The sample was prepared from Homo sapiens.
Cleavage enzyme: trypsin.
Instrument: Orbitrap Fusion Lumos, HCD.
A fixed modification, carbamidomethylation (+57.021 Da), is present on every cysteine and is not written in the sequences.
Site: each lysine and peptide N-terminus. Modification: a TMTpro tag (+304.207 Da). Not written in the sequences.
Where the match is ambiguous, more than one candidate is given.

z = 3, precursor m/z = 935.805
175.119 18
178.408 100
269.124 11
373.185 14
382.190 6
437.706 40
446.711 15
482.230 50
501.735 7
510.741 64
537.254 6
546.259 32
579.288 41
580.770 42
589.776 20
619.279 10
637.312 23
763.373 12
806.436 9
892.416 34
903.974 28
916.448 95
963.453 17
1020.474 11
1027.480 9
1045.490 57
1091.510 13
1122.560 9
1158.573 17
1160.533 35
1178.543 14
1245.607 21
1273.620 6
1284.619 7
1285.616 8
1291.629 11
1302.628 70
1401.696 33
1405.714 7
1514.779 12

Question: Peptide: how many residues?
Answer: Residues: 24.

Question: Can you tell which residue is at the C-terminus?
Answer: It is arginine (R).

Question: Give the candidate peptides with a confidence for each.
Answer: CNPSEAGASLLVGSIEPSLSNQDR, probability 0.99

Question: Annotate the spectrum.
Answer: 916.448 y8, 1302.628 y12, 1045.490 y9, 579.288 b2, 1160.533 b9-H2O, 892.416 b5, 1401.696 y13, 1245.607 y11, 175.119 y1, 963.453 b6, 1158.573 y10, 1178.543 b9, 1091.510 b8, 1514.779 y14, 763.373 b4, 1291.629 b10, 1020.474 b7, 619.279 y5, 1027.480 y9-H2O, 1285.616 y12-H2O isotope, 1284.619 y12-H2O, 1273.620 b10-H2O